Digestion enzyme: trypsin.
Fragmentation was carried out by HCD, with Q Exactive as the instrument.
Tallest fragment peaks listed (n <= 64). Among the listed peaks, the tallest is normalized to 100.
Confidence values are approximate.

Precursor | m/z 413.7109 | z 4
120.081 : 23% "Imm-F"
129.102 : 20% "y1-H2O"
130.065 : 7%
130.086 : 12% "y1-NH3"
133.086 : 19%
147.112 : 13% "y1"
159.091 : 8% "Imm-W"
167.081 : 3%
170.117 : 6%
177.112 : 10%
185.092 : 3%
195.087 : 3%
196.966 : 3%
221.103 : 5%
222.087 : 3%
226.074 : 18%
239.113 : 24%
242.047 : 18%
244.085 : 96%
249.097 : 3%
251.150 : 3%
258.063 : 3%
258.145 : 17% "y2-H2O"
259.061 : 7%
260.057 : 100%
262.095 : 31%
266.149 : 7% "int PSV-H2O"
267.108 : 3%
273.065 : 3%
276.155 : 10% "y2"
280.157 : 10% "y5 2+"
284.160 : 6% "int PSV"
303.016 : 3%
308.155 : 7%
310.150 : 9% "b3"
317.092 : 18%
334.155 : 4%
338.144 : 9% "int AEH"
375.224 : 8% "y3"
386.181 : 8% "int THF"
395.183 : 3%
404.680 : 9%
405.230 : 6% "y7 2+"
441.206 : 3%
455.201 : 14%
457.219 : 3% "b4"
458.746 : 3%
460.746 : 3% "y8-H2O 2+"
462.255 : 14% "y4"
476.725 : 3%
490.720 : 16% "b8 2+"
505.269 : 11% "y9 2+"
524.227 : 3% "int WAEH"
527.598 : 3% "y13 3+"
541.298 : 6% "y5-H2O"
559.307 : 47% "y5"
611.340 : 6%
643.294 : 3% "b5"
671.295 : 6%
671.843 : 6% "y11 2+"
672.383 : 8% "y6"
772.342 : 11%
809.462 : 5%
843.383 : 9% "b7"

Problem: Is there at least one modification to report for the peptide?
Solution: None.

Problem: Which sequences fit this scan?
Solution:
#1 ATHFWAEHLPSVEK, probability 99%

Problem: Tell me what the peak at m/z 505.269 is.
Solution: The peak at m/z 505.269 comes from y9 2+, that is, the last 9 residues (AEHLPSVEK), charge 2+.

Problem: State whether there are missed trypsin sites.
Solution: It has none.